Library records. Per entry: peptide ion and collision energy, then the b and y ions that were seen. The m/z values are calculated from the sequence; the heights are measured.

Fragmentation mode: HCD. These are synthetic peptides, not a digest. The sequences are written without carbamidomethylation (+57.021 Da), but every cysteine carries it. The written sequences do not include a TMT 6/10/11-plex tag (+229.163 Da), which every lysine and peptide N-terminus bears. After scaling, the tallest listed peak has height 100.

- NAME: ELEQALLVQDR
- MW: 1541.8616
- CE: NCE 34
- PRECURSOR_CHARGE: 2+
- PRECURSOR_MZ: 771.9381
        Mass         RA %          ion
======================================
    175.1190          100          y1+
    290.1459            8          y2+
    359.2128           58          b1+
    418.2045            8          y3+
    472.2969           17          b2+
    517.2729            8          y4+
    601.3395           21          b3+
    630.3569            4          y5+
    729.3980           12          b4+
    743.4410            4          y6+
    800.4351           21          b5+
    814.4781            4          y7+
    913.5192           17          b6+
    942.5367            8          y8+
   1026.6033           12          b7+
   1071.5793            4          y9+
   1184.6633            8         y10+
$$$$

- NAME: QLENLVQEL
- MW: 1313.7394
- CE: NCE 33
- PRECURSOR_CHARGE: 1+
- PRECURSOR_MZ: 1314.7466
        Mass         RA %          ion
======================================
    132.1019            2          y1+
    358.2288           65          b1+
    389.2031            3          y3+
    471.3128           35          b2+
    600.3555           55          b3+
    601.3555           39          y5+
    714.3984           86          b4+
    715.3985          100          y6+
    827.4824           88          b5+
    926.5508           48          b6+
   1054.6094           14          b7+
   1183.6520            6          b8+
$$$$

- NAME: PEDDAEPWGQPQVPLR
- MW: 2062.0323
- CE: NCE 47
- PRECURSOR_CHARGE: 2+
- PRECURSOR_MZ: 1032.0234
        Mass         RA %          ion
======================================
    175.1190           76          y1+
    288.2030            5          y2+
    327.2230            2          b1+
    385.2558           45          y3+
    456.2656           29          b2+
    484.3242           14          y4+
    571.2925           49          b3+
    612.3828            3          y5+
    686.3195          100          b4+
    709.4355           23          y6+
    757.3566           33          b5+
    837.4941            2          y7+
    886.3992           49          b6+
    894.5156            6          y8+
    983.4519            5          b7+
   1169.5312            2          b8+
   1177.6477           15         y10+
   1226.5527            2          b9+
   1354.6113            2         b10+
   1377.7274            5         y12+
   1492.7543            2         y13+
$$$$